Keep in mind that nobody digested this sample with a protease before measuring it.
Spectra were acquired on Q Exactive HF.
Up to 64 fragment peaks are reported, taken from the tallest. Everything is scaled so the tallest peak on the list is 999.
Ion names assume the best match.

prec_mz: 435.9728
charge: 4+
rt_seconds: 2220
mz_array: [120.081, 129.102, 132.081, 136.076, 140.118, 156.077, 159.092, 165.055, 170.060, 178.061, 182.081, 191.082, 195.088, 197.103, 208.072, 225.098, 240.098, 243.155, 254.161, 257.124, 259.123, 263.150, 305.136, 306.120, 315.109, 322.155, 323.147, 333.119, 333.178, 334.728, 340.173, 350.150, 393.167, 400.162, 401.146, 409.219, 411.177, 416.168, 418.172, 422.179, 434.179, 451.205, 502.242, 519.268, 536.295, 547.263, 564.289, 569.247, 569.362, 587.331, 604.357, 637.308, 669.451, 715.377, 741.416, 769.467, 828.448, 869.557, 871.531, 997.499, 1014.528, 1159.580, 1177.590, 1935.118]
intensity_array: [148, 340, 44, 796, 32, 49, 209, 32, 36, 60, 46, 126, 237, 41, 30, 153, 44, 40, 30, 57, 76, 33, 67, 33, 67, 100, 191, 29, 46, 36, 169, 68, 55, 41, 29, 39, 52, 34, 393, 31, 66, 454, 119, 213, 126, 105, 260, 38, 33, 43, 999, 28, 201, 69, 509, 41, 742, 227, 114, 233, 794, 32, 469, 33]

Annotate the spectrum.
imm F 120.081; imm Y 136.076; imm W 159.092; b2 195.088; int. SH-CO 197.103; int. SH 225.098; int. PR 254.161; int. QQ 257.124; b3-H2O 305.136; b3-NH3 306.120; int. YW-CO 322.155; b3 323.147; int. YW 350.150; int. WSH-H2O 393.167; int. WSH 411.177; b4-NH3 434.179; b4 451.205; a5 536.295; b5-NH3 547.263; b5 564.289; y5-NH3 587.331; y5 604.357; y6 741.416; y7 828.448; y8-NH3 997.499; y8 1014.528; y9-H2O 1159.580; y9 1177.590

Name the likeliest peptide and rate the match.
- GHQQLYWSHPRKFG	99%

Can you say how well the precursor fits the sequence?
Calculation gives m/z 435.9734, hence an error of -1.4 ppm.

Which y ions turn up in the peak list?
y5, y6, y7, y8 and y9.

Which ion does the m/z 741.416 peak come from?
Ion: y6. m/z: 741.416. Corresponds to the last 6 residues (HPRKFG), charge 1+.

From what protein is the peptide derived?
Small ribosomal subunit protein uS14 (RPS29, P62273, Homo sapiens), residues 2 to 15.